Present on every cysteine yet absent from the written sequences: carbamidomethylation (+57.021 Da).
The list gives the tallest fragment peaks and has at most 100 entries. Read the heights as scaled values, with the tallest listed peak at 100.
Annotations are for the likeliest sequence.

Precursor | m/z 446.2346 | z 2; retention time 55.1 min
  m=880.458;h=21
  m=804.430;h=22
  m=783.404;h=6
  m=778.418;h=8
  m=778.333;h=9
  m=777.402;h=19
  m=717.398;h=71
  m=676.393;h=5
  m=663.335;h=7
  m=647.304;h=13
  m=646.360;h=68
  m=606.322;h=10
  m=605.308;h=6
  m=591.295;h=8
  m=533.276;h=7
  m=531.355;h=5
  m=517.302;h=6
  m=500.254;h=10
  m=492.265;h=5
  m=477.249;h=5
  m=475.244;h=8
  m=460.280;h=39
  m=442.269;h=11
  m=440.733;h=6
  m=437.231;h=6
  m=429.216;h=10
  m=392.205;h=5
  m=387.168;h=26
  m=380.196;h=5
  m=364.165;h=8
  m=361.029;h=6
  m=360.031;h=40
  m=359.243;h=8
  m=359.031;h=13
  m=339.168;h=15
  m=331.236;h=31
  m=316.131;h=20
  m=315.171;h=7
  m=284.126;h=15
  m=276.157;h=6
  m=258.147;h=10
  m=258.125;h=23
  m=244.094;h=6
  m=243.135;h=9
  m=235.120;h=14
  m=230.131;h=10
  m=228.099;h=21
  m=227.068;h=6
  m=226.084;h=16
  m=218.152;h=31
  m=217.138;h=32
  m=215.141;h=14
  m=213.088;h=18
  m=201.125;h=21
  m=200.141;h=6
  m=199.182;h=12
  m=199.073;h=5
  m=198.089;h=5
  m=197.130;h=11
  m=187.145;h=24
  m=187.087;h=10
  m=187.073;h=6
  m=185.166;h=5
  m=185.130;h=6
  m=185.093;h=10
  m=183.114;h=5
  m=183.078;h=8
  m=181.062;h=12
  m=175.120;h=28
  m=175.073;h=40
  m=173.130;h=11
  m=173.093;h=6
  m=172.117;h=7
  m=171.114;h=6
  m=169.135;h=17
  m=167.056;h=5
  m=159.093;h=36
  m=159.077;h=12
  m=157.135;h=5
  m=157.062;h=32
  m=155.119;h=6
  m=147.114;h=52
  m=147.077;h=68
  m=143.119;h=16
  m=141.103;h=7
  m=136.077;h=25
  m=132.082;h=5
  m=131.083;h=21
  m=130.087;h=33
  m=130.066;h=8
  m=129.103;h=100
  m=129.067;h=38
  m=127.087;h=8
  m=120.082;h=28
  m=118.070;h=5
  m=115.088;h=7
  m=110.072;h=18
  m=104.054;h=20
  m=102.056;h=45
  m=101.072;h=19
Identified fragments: y1 +K = 147.11 | y2 +A = 218.15 | y3 +L = 331.24 | y4 +Q[+0.9840] = 460.28 | y5 +W = 646.36 | y6 +A = 717.40 | y7 +S = 804.43 | b2 +SS = 175.07 | y1-H2O = 129.10 | y1-NH3 = 130.09 | y2-H2O = 200.14 | y2-NH3 = 201.13 | y4-H2O = 442.27 | y5-NH3 2+ = 315.17 | b2-H2O = 157.06 | b3-H2O = 228.10 | a2 = 147.08 | precursor-H2O 2+ = 437.23 | AWQ[+0.9840] internal = 387.17 | WQ[+0.9840]L internal = 429.22 | AWQ[+0.9840]L internal = 500.25 | Imm-W = 159.09
Proposed sequence: SSAWQ[+0.9840]LAK
Probability correct: 99%
Error: +5.5 ppm | Intensity explained: 44% | Backbone bonds with an ion: 7 of 7 | Source protein: BPI fold-containing family A member 2 (BPIFA2, Q96DR5) | Protein positions: 68-75 | Species: Homo sapiens | Measured neutral mass: 890.455 Da | Stretches of unproven order: none

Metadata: This sample is of Homo sapiens origin. Experimental condition: material: saliva; clinical group: healthy; fraction: 2. Cleavage enzyme: trypsin. Fragmented using HCD.